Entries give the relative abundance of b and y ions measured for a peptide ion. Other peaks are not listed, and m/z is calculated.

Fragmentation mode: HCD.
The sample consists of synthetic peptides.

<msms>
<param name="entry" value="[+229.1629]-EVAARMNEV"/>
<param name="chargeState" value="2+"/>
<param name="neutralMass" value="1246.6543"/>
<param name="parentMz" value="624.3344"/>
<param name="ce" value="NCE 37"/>
<mass>118.0863 247.1288 359.2128 361.1718 378.7319 444.2522 458.2812 492.2122 501.2736 529.3184 565.7949 600.3555 648.3134 719.3505 756.4565 790.3876 887.4970 889.4560 1001.5400</mass>
<intensity>71 24 999 59 529 71 576 24 247 928 588 635 71 106 35 423 35 540 35</intensity>
<assignment>"y1" "y2" "b1" "y3" "b5++" "b6++" "b2" "y4" "b7++" "b3" "b8++" "b4" "y5" "y6" "b5" "y7" "b6" "y8" "b7"</assignment>
</msms>

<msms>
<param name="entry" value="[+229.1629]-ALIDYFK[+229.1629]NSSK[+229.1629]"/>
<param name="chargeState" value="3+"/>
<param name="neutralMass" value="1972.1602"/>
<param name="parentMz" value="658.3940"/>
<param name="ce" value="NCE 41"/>
<mass>301.2073 376.2757 414.2914 463.3078 511.3239 527.3754 550.3398 584.8582 642.4024 655.3997 664.3827 666.3898 712.4211 723.9033 755.9371 780.4453 799.4531 805.4657 836.9874 952.5341 1021.6406 1168.7090 1331.7723 1446.7993</mass>
<intensity>839 300 729 210 90 260 280 100 999 70 390 450 70 120 30 110 20 200 90 110 60 40 20 40</intensity>
<assignment>"b1" "y1" "b2" "y2" "y5++" "b3" "y3" "y6++" "b4" "b7++" "y4" "y7++" "b8++" "y8++" "b9++" "y9++" "b10++" "b5" "y10++" "b6" "y5" "y6" "y7" "y8"</assignment>
</msms>

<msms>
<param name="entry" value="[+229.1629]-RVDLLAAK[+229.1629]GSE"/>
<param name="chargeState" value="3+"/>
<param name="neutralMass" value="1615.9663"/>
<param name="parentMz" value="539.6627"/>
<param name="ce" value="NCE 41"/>
<mass>148.0604 193.6393 235.0925 300.6870 357.2290 386.2713 413.7710 449.2896 484.8082 600.3667 649.3718 663.4371 713.4507 720.4089 791.4460 826.5348 897.5719 904.5301 968.6090 1017.6142</mass>
<intensity>50 40 20 999 110 30 130 110 40 90 90 20 50 110 130 30 30 30 30 50</intensity>
<assignment>"y1" "b1++" "y2" "b3++" "b4++" "b1" "b5++" "b6++" "b7++" "b3" "y4" "b8++" "b4" "y5" "y6" "b5" "b6" "y7" "b7" "y8"</assignment>
</msms>

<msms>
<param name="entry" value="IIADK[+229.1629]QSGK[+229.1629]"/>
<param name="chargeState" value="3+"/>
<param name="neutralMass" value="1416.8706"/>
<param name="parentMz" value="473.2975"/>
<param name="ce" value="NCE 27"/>
<mass>227.1754 298.2125 376.2757 433.2972 449.7816 503.3265 520.3292 560.8400 596.3585 648.3878 652.9006</mass>
<intensity>180 30 40 160 20 120 180 210 999 80 70</intensity>
<assignment>"b2" "b3" "y1" "y2" "b6++" "y5++" "y3" "y6++" "y7++" "y4" "y8++"</assignment>
</msms>

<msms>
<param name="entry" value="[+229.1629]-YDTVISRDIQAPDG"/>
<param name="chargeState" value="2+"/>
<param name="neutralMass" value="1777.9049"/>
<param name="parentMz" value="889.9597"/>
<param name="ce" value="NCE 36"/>
<mass>191.0663 288.1190 359.1561 393.2336 508.2605 532.8005 590.3140 609.3082 646.8560 708.3766 710.8853 746.4039 794.9302 821.4606 852.4437 871.4268 908.4927 958.4589 1071.5430 1170.6113 1179.6207 1271.6591 1292.7048 1386.6859 1420.7633 1491.8004</mass>
<intensity>61 908 182 272 939 151 787 272 121 484 878 515 91 424 999 61 91 121 121 91 91 515 30 182 61 91</intensity>
<assignment>"y2" "y3" "y4" "b1" "b2" "b7++" "b8++" "b3" "b9++" "b4" "b10++" "b11++" "b12++" "b5" "b13++" "y8" "b6" "y9" "y10" "y11" "b8" "y12" "b9" "y13" "b10" "b11"</assignment>
</msms>

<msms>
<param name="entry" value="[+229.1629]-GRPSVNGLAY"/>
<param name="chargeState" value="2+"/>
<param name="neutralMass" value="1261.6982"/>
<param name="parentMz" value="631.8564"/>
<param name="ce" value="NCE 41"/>
<mass>182.0812 253.1183 287.1917 363.7266 420.7481 443.2928 449.2588 505.8009 541.3194 627.3776 726.4460 820.4199 840.4889 897.5104 1010.5944 1081.6316</mass>
<intensity>638 208 42 28 347 125 999 458 180 42 69 42 166 680 111 42</intensity>
<assignment>"y1" "y2" "b1" "b5++" "b6++" "b2" "b7++" "b8++" "b9++" "b4" "b5" "y8" "b6" "b7" "b8" "b9"</assignment>
</msms>

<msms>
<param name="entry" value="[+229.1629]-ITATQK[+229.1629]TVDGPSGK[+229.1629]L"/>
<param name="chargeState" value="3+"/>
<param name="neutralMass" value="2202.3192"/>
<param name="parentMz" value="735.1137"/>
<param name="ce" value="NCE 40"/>
<mass>343.2543 444.3019 489.3598 515.3391 546.3813 551.3552 601.8791 616.3867 633.4133 651.4133 708.9268 730.4661 737.4375 744.4453 785.9639 787.4875 794.4772 845.0010 857.9906 880.5195 902.5145 931.0434 1001.5829 1102.6306 1202.7509 1416.8462</mass>
<intensity>529 270 90 210 170 180 210 170 110 80 589 200 60 140 20 999 10 50 20 30 260 90 110 90 20 50</intensity>
<assignment>"b1" "b2" "y2" "b3" "y3" "b6++" "b7++" "b4" "y4" "b8++" "b9++" "y5" "b10++" "b5" "b11++" "y6" "y11++" "y12++" "b13++" "y13++" "y7" "y14++" "y8" "y9" "b7" "b9"</assignment>
</msms>

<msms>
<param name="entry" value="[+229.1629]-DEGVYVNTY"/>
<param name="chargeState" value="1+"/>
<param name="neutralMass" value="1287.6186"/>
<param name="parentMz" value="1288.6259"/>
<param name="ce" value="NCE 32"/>
<mass>345.1971 474.2397 531.2612 630.3297 793.3929 892.4614 1006.5043 1107.5520</mass>
<intensity>170 200 380 819 999 430 310 80</intensity>
<assignment>"b1" "b2" "b3" "b4" "b5" "b6" "b7" "b8"</assignment>
</msms>

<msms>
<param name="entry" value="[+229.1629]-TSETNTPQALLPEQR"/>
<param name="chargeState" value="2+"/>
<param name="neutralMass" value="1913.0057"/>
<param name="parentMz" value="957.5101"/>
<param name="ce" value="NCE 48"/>
<mass>175.1190 303.1775 331.2179 418.2499 432.2201 529.2729 547.2925 642.3569 648.3402 762.3831 826.4781 863.4308 960.4836 1051.5895 1088.5421</mass>
<intensity>839 679 679 529 60 420 999 60 490 879 50 300 30 80 50</intensity>
<assignment>"y1" "y2" "b1" "b2" "y3" "y4" "b3" "y5" "b4" "b5" "y7" "b6" "b7" "y9" "b8"</assignment>
</msms>

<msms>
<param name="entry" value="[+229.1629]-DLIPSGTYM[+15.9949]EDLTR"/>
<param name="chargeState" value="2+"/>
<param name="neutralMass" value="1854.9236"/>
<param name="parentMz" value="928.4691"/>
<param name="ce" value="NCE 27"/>
<mass>175.1190 276.1666 345.1971 389.2507 458.2812 504.2776 571.3653 643.2901 755.4501 913.5192 1285.5729 1398.6570 1467.6875</mass>
<intensity>50 10 180 190 390 50 999 20 20 20 180 10 10</intensity>
<assignment>"y1" "y2" "b1" "y3" "b2" "y4" "b3" "y11++" "b5" "b7" "y11" "y12" "b11"</assignment>
</msms>